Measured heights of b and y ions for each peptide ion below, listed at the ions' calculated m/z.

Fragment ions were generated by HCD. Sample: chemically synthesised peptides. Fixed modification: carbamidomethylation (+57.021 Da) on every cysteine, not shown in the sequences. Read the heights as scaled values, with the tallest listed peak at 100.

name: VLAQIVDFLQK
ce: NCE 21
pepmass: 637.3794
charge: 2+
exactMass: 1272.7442
mz: [147.1128,213.1598,275.1714,284.1969,388.2554,412.2554,495.7846,525.3395,531.3031,535.3239,587.8452,624.4079,650.3508,739.4349,749.4192,862.5033,886.5033,990.5618,999.5873,1061.5990,1127.6459,1174.6830]
intensity: [18,77,8,32,8,40,16,41,49,13,15,15,38,7,99,73,6,36,6,100,8,4]
annotation: ["y1","b2","y2","b3","y3","b4","y8^2","b5","y9^2","y4","y10^2","b6","y5","b7","y6","y7","b8","y8","b9","y9","b10","y10"]

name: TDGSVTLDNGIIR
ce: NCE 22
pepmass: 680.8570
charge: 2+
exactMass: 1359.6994
mz: [175.1190,217.0819,274.1034,288.2030,361.1354,401.2871,458.3085,460.2038,500.7929,561.2515,572.3515,572.8196,630.3331,674.3356,687.3784,789.3625,800.4625,901.5101,1000.5786,1073.5110,1087.6106,1144.6321,1186.5950]
intensity: [6,9,7,8,15,1,5,22,2,7,10,10,3,7,39,4,34,100,23,2,5,10,2]
annotation: ["y1","b2","b3","y2","b4","y3","y4","b5","y9^2","b6","y5","y11^2","y12^2","b7","y6","b8","y7","y8","y9","b11","y10","y11","b12"]

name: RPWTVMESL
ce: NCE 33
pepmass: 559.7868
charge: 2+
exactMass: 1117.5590
mz: [132.1019,219.1339,254.1611,386.2021,440.2405,450.7234,541.2881,640.3566,771.3970,900.4396,987.4717]
intensity: [52,69,8,3,4,5,12,79,70,100,34]
annotation: ["y1","y2","b2","b6^2","b3","b7^2","b4","b5","b6","b7","b8"]